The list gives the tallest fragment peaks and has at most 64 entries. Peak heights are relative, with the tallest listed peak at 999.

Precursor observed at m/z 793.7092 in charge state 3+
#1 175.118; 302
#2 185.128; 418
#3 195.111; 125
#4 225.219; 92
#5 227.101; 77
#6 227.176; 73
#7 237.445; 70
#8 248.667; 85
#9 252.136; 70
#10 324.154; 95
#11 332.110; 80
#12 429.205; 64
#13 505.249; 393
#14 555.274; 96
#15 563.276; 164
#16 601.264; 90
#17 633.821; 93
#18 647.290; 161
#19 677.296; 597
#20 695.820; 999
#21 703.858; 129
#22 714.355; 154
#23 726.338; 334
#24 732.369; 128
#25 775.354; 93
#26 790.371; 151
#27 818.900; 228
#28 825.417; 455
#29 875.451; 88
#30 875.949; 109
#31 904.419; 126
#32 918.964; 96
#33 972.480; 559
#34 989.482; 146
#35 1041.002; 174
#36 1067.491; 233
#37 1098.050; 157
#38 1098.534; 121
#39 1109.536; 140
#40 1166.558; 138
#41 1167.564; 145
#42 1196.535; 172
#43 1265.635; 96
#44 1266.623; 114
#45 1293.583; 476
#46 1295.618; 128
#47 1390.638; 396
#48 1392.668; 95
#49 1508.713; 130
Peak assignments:
- y1 +R, 175.12
- y4 +WSG, 505.25
- y6 +GD, 677.30
- y7 +I, 790.37
- y8 +N, 904.42
- y9 +Y, 1067.49
- y10 +E, 1196.54
- y11 +P, 1293.58
- y11^2+, 647.29
- y12 +P, 1390.64
- y12^2+, 695.82
- b6, 714.36
- b8 +FQ, 989.48
- b10-NH3, 1166.56
- b11-NH3, 1295.62
- PP internal, 195.11
- PE internal, 227.10
- PPE internal, 324.15
- PPEYN internal, 601.26
- b10-NH3 M+1, 1167.56
Best candidate: WKNAVDFQPPEYNIGDWSGR - 0.99
Modified residues: none
Chemical formula: C109H151N29O32
Precursor error: -0.9 ppm
Backbone bonds with an ion: 10 of 19
Taxon: Aspergillus brasiliensis
Measured neutral mass: 2378.106 Da
Order not fixed by the main ion series: W1-D6, F7-Q8, G15-D16, W17-G19
Probable second peptide in the scan: ALIDESIKQDVGHFVYSSVDR/3 at m/z 793.40, with b2 185.13, y5 563.28, y6 726.34, y8 972.48, y9 1109.54, y13 1508.71

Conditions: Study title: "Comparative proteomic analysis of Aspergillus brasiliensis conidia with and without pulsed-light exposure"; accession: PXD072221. The sample material stems from Aspergillus brasiliensis CBS 101740. The sample: strain: CBS 101740; material: conidia; treatment: pulsed light; dose: 1.24 J/cm2. Protein cleavage by trypsin. The instrument was Q Exactive HF.